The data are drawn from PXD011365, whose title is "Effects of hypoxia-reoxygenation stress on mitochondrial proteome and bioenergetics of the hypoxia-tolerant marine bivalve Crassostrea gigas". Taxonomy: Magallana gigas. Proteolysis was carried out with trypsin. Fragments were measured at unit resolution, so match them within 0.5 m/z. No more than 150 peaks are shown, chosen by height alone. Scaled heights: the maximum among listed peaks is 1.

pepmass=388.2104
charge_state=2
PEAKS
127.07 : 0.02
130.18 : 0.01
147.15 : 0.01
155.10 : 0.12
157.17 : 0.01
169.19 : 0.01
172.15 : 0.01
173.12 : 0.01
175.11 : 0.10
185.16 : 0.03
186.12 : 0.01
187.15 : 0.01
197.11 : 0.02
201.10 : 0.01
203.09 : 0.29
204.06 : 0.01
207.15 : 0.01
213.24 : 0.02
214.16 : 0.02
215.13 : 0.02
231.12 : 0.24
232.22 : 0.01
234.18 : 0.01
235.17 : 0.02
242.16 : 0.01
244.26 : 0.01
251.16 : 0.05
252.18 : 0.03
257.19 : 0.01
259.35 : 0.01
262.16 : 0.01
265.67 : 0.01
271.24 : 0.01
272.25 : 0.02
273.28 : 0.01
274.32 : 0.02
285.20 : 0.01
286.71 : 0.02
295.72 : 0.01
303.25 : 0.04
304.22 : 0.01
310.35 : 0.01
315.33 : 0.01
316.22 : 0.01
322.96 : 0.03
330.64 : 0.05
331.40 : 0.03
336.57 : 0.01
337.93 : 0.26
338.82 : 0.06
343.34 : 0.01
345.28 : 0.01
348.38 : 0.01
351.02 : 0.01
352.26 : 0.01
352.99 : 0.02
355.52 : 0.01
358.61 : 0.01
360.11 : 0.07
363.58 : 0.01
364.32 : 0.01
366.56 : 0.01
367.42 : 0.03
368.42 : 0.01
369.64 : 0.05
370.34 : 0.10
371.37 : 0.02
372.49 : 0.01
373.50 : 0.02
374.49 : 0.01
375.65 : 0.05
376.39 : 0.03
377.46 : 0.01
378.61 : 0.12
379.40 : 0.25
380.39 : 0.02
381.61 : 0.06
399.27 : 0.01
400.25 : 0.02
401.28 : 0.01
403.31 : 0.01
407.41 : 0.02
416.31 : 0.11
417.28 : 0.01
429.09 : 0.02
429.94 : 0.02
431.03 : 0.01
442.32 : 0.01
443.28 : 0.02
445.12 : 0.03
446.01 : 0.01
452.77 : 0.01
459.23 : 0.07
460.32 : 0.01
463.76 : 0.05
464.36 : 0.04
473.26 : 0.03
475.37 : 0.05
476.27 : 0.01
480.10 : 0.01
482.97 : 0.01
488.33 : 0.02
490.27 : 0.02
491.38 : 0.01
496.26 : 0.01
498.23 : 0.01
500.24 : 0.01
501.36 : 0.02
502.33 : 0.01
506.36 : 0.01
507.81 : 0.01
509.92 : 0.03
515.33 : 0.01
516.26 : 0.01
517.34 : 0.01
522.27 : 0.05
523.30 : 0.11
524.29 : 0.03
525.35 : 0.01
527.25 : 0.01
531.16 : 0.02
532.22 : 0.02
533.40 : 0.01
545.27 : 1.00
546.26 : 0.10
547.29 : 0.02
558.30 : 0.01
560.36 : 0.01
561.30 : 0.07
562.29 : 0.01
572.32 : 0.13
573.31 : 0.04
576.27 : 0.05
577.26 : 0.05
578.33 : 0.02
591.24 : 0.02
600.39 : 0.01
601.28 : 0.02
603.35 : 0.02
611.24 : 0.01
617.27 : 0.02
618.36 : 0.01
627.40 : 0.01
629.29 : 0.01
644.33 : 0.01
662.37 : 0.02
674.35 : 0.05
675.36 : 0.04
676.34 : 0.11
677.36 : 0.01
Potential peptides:
#1 MVGEALR: tentative
Neutral mass: 774.406 Da
Ions assigned: y(1) 175.11, a(2) 203.09, b(2)-H2O 213.24, b(2) 231.12, precursor-H2O++ 379.40, y(5) 545.27, y(5) isotope 546.26, b(6) 601.28